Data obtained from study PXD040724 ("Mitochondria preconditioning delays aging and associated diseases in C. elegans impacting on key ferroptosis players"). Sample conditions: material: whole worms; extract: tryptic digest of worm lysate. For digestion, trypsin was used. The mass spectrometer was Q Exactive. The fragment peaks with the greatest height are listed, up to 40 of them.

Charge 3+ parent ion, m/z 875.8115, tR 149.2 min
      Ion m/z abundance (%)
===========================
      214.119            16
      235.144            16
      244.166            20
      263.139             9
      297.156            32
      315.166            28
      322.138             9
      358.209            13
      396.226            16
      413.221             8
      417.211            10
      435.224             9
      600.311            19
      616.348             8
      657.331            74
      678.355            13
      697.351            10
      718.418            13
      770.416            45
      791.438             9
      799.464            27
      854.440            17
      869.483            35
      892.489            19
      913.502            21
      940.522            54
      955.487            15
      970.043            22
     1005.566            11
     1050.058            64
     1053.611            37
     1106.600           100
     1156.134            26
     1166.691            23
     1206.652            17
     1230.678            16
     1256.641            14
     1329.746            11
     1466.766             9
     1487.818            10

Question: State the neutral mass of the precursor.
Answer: Neutral mass: 2624.413 Da; formula: (m/z − 1.00728) × 3.

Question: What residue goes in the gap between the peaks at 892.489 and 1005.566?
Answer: The residue matching the gap of 113.077 is leucine or isoleucine (L/I), residue mass 113.084.

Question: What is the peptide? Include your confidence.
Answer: VNTVLC[+57.0215]LNDRPLPQLTIFEQVR
Certainty: almost certain, 99%

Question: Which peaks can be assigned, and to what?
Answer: 214.119: b(2) | 297.156: b(3)-H2O | 315.166: b(3) | 396.226: y(6)++ | 678.355: y(5) | 791.438: y(6) | 892.489: y(7) | 913.502: y(15)++ | 970.043: y(16)++ | 1005.566: y(8) | 1050.058: y(17)++ | 1106.600: y(18)++ | 1156.134: y(19)++ | 1206.652: y(20)++ | 1230.678: y(10)
Looks chimeric with: YVSAYLLAVLGGNANPK (2+), giving 244.166: y(2) | 263.139: b(2) | 358.209: y(3) | 600.311: y(6) | 657.331: y(7) | 697.351: b(6) | 770.416: y(8) | 869.483: y(9) | 940.522: y(10) | 1053.611: y(11) | 1166.691: y(12) | 1329.746: y(13) | 1487.818: y(15)